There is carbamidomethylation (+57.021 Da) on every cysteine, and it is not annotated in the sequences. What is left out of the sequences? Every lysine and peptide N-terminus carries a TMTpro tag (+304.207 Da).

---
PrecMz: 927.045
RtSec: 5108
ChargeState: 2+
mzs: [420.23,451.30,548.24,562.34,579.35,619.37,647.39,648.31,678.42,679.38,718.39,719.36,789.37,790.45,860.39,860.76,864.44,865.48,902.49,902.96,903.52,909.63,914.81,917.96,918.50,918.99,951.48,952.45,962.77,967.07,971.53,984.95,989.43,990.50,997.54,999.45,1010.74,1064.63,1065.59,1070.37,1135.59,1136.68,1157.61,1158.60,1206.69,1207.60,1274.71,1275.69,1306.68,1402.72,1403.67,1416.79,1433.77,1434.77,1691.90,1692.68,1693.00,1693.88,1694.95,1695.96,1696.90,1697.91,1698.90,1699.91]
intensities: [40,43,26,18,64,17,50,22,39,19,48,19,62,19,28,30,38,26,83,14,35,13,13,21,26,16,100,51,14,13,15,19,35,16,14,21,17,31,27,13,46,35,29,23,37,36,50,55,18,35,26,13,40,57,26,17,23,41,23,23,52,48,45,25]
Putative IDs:
* DQVAALSWVQK - 0.99
Modified residues: only the fixed ones | Explained intensity: 59% | Bond coverage: 10 of 10 | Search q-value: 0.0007 | Measured neutral mass: 1852.075 Da
Interpreted peaks: b1 (420.23), y1 (451.30), b2 (548.24), y2-NH3 (562.34), y2 (579.35), a3 (619.37), b3 (647.39), b3 M+1 (648.31), y3 (678.42), y3 M+1 (679.38), b4 (718.39), b4 M+1 (719.36), b5 (789.37), b5 M+1 (790.45), y4 (864.44), y4 M+1 (865.48), b6 (902.49), parent-H2O++ (917.96), y5 (951.48), y5 M+1 (952.45), b7-H2O (971.53), b7 (989.43), b7 M+1 (990.50), y6 (1064.63), y7 (1135.59), y7 M+1 (1136.68), b8-H2O (1157.61), y8 (1206.69), b9 (1274.71), b10 (1402.72), b10 M+1 (1403.67), y10-NH3 (1416.79), y10 (1433.77)

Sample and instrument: The sample comes from Macaca mulatta. Sample details: run type: fraction series; material: seminal fluid; mixed conditions: pre-THC, moderate THC, heavy THC and post-discontinuation samples plus pooled reference. The digestion used trypsin. Instrument: Orbitrap Fusion. Fragments were measured at unit resolution, so match them within 0.5 m/z.